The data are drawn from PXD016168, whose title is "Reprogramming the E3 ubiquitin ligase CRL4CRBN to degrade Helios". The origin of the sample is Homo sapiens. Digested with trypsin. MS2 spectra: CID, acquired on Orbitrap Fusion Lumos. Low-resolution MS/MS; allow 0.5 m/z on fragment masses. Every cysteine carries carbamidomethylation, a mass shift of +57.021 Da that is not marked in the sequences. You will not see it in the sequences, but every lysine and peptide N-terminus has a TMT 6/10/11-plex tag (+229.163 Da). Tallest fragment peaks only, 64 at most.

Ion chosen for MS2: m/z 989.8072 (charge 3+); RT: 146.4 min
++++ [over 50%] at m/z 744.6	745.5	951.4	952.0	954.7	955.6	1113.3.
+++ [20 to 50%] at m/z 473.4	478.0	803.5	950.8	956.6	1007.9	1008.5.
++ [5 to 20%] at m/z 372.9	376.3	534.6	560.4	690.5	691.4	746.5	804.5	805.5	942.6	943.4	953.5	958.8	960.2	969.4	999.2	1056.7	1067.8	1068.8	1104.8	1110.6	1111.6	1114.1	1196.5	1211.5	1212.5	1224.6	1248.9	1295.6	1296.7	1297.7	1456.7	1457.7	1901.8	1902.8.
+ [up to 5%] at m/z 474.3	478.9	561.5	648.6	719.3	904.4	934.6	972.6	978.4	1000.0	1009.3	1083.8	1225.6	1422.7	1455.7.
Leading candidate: NCGEIFCNACSDNELPLPSSPK
ID confidence: almost certain
PTMs: only the fixed ones; Elemental formula: C119[13C]8H201N31[15N]2O42S3; Precursor error: +0.7 ppm; Matched intensity: 56%; Bonds covered: 12 of 21; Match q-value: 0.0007; Precursor neutral mass: 2966.400 Da; Stretches of unproven order: N1-E4, F6-C7, S11-E14, P16-L17, P18-S19
Fragment annotation: 372.9: y5(2+) | 376.3: y1 | 473.4: y2 | 474.3: y2 13C | 478.0: y7(2+) | 534.6: y8(2+) | 560.4: y3 | 690.5: b4 | 691.4: b4 13C | 744.6: y5 | 745.5: y5 13C | 803.5: b5 | 804.5: b5 13C | 950.8: b14(2+) | 954.7: y7 | 955.6: y7 13C | 1007.9: b15(2+) | 1067.8: y8 | 1068.8: y8 13C | 1110.6: b7 | 1111.6: b7 13C | 1224.6: b8 | 1225.6: b8 13C | 1295.6: b9 | 1296.7: b21(2+) | 1455.7: b10